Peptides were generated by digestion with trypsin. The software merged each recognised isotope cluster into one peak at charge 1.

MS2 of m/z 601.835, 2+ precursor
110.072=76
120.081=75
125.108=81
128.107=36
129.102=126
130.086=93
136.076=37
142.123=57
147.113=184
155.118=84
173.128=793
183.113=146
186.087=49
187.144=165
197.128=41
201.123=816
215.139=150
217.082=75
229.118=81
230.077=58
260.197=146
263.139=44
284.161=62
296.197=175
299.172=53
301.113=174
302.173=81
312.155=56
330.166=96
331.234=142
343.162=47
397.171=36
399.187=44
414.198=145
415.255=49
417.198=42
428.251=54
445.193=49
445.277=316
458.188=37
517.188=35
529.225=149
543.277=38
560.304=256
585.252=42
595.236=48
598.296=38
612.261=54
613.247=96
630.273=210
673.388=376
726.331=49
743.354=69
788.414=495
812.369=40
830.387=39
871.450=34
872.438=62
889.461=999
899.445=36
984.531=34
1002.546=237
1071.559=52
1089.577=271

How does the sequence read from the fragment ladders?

The precursor appears at m/z 601.835 with charge 2+; its neutral mass is 1201.655 Da.

y ladder as read from the C-terminus, with water plus a proton (19.018) as the base:
y1 147.113: +128.095 = K
y2 260.197: +113.084 = L/I
y3 331.234: +71.037 = A
y4 445.277: +114.043 = N
y5 560.304: +115.027 = D
y6 673.388: +113.084 = L/I
y7 788.414: +115.026 = D
y8 889.461: +101.047 = T
y9 1002.546: +113.085 = L/I
y10 1089.577: +87.031 = S
The whole peptide (MH+) lies 113.09 above the last y ion, matching L/I

b ladder, starting at 1.007 for a proton, read from the N-terminus:
b2 201.123: +200.116 = maybe L/I + S, or T + V; order not shown
b4 415.255: +214.132 = maybe L/I + T; order not shown
b 872.438: +457.183 = a stretch that the mass alone does not identify
Remainder from the last b ion to MH+ minus water: 312.21 = tentatively R + R

The matching peptide is LSITDIDNALK; 1201.655 Da is its calculated mass. Telling L from I takes more than these masses.

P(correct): 99%
Annotated peaks: 129.102 [y(1)-H2O] | 130.086 [y(1)-NH3] | 147.113 [y(1)] | 173.128 [a(2)] | 183.113 [b(2)-H2O] | 186.087 [int NA] | 187.144 [int IT-CO] | 197.128 [int IT-H2O] | 201.123 [b(2)] | 215.139 [int IT] | 217.082 [int TD] | 229.118 [int DI] | 230.077 [int DN] | 260.197 [y(2)] | 284.161 [int SIT-H2O] | 296.197 [b(3)-H2O] | 299.172 [int NAL] | 301.113 [int DNA] | 302.173 [int SIT] | 312.155 [int ITD-H2O] | 330.166 [int ITD] | 331.234 [y(3)] | 343.162 [int IDN] | 414.198 [int IDNA] | 415.255 [b(4)] | 417.198 [int SITD] | 428.251 [y(4)-NH3] | 445.193 [int TDID] | 445.277 [y(4)] | 458.188 [int DIDN] | 543.277 [y(5)-NH3] | 560.304 [y(5)] | 673.388 [y(6)] | 788.414 [y(7)] | 871.450 [y(8)-H2O] | 872.438 [b(8)] | 889.461 [y(8)] | 984.531 [y(9)-H2O] | 1002.546 [y(9)] | 1071.559 [y(10)-H2O] | 1089.577 [y(10)]